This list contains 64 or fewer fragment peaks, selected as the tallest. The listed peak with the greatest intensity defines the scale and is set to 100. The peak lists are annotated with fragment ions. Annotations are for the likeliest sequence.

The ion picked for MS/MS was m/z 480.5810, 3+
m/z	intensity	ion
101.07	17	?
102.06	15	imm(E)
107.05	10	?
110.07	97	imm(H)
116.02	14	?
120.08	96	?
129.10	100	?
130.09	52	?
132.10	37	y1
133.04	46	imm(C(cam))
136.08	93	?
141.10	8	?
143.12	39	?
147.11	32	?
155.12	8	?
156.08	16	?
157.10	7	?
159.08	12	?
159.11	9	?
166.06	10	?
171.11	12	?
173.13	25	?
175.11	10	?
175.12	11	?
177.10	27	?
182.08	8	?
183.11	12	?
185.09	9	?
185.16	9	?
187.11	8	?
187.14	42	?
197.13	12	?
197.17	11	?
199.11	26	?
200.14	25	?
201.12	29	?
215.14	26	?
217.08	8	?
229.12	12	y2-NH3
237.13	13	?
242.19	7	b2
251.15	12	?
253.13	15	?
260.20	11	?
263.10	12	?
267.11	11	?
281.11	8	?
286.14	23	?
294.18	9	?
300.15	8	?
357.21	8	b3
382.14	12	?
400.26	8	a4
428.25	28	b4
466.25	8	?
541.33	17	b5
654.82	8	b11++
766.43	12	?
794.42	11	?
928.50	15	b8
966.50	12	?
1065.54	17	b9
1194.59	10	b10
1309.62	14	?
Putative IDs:
* KLDALC[+57.0215]NIHENI 0.95
Theoretical neutral mass: 1438.7238 Da; Mass error: -1.9 ppm; Matched intensity: 24%; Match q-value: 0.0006; Protein match: Coatomer subunit alpha (Copa, Q8CIE6); Protein positions: 517-528; Peptide ends: one end was not made by the enzyme; Residues whose order the peaks leave open: K1-L2, C6-I8

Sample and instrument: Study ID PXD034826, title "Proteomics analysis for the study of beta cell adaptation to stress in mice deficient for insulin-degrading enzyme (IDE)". Sampled organism(s): Mus musculus. Conditions of this sample: strain: NOD; material: pancreatic islets. Protease used: trypsin. Instrument = timsTOF. Fragment peaks have been charge-reduced to 1+ wherever their charge could be determined.